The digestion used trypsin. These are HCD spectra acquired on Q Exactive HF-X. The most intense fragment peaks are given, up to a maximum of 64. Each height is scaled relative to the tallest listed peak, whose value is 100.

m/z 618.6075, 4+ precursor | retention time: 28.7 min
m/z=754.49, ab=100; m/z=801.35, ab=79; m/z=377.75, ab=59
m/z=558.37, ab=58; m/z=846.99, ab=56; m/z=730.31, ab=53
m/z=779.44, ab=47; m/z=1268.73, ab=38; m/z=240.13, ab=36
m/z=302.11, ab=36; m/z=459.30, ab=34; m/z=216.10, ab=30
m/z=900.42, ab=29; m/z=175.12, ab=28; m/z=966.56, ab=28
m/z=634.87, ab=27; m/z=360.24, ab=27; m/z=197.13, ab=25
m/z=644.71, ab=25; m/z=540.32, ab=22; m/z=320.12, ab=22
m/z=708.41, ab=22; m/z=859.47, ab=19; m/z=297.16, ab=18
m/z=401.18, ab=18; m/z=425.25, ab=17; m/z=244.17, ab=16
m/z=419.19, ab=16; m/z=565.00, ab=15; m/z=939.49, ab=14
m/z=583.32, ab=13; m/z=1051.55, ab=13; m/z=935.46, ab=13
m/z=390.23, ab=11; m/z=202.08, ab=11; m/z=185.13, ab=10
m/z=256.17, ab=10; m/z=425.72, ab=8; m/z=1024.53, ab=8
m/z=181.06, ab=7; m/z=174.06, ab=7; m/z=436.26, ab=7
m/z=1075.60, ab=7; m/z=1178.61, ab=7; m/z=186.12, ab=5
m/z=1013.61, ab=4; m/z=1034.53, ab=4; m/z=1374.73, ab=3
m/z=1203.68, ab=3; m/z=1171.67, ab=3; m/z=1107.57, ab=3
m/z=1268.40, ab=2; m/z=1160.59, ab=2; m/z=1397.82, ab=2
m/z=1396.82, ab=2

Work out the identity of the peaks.
y1 +R 175.12 | y3 +GK 360.24 | y4 +V 459.30 | y5 +V 558.37 | y7 +PV 754.49 | y7++ 377.75 | y10 +STA 1013.61 | y13 +PGT 1268.73 | y13++ 634.87 | y14 +K 1396.82 | y17++ +PAQ 846.99 | y17+++ 565.00 | y20++ +PAA 966.56 | y20+++ 644.71 | b2 +SQ 216.10 | b5 +KPV 540.32 | b7 +PA 708.41 | b8 +A 779.44 | b8++ 390.23 | b11 +PAQ 1075.60 | b12 +K 1203.68 | b18++ 859.47 | internal-GK 186.12 | internal-PV 197.13 | internal-PAA 240.13 | internal-VVG 256.17 | internal-PAQ 297.16 | internal-PAQK 425.25 | internal-PVPAA 436.26 | y14 isotope 1397.82

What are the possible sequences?
SQKPVPAAPAQKPGTSTAPVVVGKR, very strong

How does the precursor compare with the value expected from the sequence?
Referenced to the computed m/z of 618.6078, the error is -0.4 ppm.

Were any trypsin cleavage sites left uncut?
Missed sites: 1, after K24.